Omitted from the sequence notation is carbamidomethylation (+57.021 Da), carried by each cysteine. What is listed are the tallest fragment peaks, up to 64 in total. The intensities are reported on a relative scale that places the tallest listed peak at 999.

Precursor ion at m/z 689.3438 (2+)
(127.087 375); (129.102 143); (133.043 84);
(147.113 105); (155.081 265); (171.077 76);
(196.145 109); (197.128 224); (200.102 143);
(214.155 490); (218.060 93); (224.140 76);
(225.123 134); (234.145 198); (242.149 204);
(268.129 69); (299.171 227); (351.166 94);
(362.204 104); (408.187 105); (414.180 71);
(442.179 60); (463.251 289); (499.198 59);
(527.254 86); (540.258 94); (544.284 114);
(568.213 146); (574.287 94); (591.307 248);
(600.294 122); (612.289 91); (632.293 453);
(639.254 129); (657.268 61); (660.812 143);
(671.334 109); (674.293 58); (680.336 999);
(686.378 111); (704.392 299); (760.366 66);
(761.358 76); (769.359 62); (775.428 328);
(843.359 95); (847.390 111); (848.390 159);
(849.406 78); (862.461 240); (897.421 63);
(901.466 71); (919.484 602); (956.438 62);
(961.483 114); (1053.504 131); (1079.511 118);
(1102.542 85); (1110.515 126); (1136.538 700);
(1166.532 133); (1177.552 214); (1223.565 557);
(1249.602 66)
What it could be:
1) QLGCGSALQTQSK (99%)
Modifications: only the fixed ones
Formula: C55H96N18O21S
Monoisotopic mass: 1376.6718 Da
Mass error: +0.9 ppm
Matched intensity: 57%
Species: Rattus norvegicus
Observed mass: 1376.673 Da
Annotation: 129.10 [y1-H2O] | 133.04 [imm. C(cam)] | 147.11 [y1] | 214.16 [a2] | 218.06 [internal-GC] | 224.14 [b2-H2O] | 225.12 [b2-NH3] | 234.15 [y2] | 242.15 [b2] | 299.17 [b3] | 362.20 [y3] | 442.18 [b4-NH3] | 463.25 [y4] | 499.20 [b5-NH3] | 540.26 [y10(2+)] | 574.29 [y5-NH3] | 591.31 [y5] | 657.27 [b7-NH3] | 674.29 [b7] | 680.34 [precursor-H2O(2+)] | 686.38 [y6-H2O] | 704.39 [y6] | 769.36 [b8-H2O] | 775.43 [y7] | 862.46 [y8] | 897.42 [b9-H2O] | 901.47 [y9-H2O] | 919.48 [y9] | 1079.51 [y10] | 1136.54 [y11] | 1249.60 [y12]

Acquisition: The biological source of the sample is Rattus norvegicus. Conditions of this sample: material: decellularized polycaprolactone fiber reinforced biotube. The digesting enzyme was trypsin. The instrument in this experiment was Orbitrap Fusion; ions were fragmented by HCD.